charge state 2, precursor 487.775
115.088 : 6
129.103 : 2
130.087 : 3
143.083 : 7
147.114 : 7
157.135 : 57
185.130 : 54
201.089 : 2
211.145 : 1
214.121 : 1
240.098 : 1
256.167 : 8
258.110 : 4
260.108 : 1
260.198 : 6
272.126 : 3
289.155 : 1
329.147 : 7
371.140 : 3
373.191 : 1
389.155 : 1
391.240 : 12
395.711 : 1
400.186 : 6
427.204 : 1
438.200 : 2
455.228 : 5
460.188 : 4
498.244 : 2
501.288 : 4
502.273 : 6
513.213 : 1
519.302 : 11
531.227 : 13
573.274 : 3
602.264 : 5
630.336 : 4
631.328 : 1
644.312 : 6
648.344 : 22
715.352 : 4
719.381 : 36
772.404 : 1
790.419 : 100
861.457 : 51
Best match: LAAAEQMLK [99%]
Modified residues: none
Formula: C42H75N11O13S
Share of listed intensity explained: 91%
Cleavages seen: 8 of 8
Observed mass: 973.535 Da
Residues whose order the peaks leave open: none
Ion assignments: 115.088 (internal-AA-CO), 129.103 (y1-H2O+), 130.087 (y1-NH3+), 143.083 (internal-AA), 147.114 (y1+), 157.135 (a2+), 185.130 (b2+), 201.089 (internal-AE), 214.121 (internal-AAA), 240.098 (internal-EQ-H2O), 256.167 (b3+), 258.110 (internal-EQ), 260.108 (internal-QM), 260.198 (y2+), 272.126 (internal-AAE), 329.147 (internal-AEQ), 371.140 (internal-EQM-H2O), 373.191 (internal-QML), 389.155 (internal-EQM), 391.240 (y3+), 395.711 (y7++), 400.186 (internal-AAEQ), 460.188 (internal-AEQM), 501.288 (y4-H2O+), 502.273 (y4-NH3+), 519.302 (y4+), 630.336 (y5-H2O+), 648.344 (y5+), 715.352 (b7+), 719.381 (y6+), 772.404 (y7-H2O+), 790.419 (y7+), 861.457 (y8+)

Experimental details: The analysed material came from Homo sapiens. The fragmentation method was HCD.